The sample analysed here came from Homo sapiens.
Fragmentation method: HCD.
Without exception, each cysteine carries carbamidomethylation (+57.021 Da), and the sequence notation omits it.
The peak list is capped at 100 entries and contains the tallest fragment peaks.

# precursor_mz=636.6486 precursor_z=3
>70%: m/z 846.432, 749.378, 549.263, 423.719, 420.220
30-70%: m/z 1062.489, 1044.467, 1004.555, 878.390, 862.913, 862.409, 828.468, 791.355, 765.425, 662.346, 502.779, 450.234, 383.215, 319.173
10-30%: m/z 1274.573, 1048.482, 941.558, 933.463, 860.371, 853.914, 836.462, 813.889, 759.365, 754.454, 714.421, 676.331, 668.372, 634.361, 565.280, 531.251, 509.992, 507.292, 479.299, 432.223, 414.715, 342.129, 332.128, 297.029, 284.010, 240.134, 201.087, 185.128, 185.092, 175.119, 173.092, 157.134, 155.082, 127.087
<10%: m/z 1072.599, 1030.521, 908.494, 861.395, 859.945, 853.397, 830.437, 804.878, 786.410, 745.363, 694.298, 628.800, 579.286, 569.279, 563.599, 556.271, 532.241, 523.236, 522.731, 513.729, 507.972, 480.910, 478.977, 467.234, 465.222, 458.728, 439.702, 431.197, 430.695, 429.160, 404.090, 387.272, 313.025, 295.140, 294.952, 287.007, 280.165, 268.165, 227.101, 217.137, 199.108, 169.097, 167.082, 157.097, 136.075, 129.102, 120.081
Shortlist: {"ALPPGPTPEDSPSLETGSR": 0.99}
Modified residues: none; Calculated monoisotopic mass: 1906.9272 Da; Precursor error: -1.7 ppm; Intensity explained: 51%; Backbone bonds with an ion: 12 of 18; Protein's organism: Homo sapiens; Precursor neutral mass: 1906.924 Da
Ion assignments: 127.087 internal-PG-28, 155.082 internal-PG, 157.097 internal-SP-28, 157.134 a2, 167.082 internal-SP-18, 175.119 y1, 185.092 internal-SP, 185.128 b2, 199.108 internal-PT, 227.101 internal-PE, 319.173 y3, 342.129 internal-PED, 414.715 y8-18^2+, 420.220 y4, 423.719 y8^2+, 429.160 internal-PEDS, 450.234 internal-PPGPT, 467.234 y9^2+, 531.251 y5-18, 532.241 y5-17, 549.263 y5, 634.361 b7, 662.346 y6, 749.378 y7, 804.878 y16-18^2+, 813.889 y16^2+, 846.432 y8, 853.397 y17-18^2+, 862.409 y17^2+, 862.913 y17^2+ iso1, 933.463 y9, 1048.482 y10, 1274.573 y12